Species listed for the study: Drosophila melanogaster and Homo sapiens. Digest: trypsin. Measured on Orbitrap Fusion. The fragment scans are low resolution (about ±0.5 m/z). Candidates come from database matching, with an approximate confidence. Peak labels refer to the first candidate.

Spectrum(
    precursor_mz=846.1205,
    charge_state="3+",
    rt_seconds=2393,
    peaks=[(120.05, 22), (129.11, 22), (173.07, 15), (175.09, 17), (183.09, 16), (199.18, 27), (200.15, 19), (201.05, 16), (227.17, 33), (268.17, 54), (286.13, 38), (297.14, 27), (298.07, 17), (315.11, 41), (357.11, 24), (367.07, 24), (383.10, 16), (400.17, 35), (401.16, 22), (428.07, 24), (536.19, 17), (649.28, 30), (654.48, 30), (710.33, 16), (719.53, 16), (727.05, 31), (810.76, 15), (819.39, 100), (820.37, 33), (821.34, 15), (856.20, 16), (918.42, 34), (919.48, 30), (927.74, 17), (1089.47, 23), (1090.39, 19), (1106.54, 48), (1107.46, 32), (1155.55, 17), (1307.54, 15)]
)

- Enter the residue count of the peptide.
  23 amino acid residues.

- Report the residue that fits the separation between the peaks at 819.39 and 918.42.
  The match is valine (V): gap 99.03, residue mass 99.07.

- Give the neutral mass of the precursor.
  The neutral mass is 2535.340 Da, from (m/z − 1.00728) × 3.

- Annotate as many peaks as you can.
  {"y1+ +R": 175.09, "y4+ +TFI": 536.19, "y5+ +L": 649.28, "y7+ +GL": 819.39, "y8+ +V": 918.42, "y10+ +GM": 1106.54, "b3+ +VTN": 315.11, "b4+ +I": 428.07, "b11+": 1155.55, "y10-NH3+": 1089.47, "b2-H2O+": 183.09, "b3-H2O+": 297.14, "a2+": 173.07, "a4+": 400.17, "imm. F": 120.05, "y7+ 13C": 820.37, "y10-NH3+ 13C": 1090.39, "y10+ 13C": 1107.46}

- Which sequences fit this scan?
  VTNIPATMVNNQFGMVGLLTFIR, probability 0.99

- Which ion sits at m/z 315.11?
  The signal at m/z 315.11 is annotated b3+: the first 3 residues (VTN), charge 1+.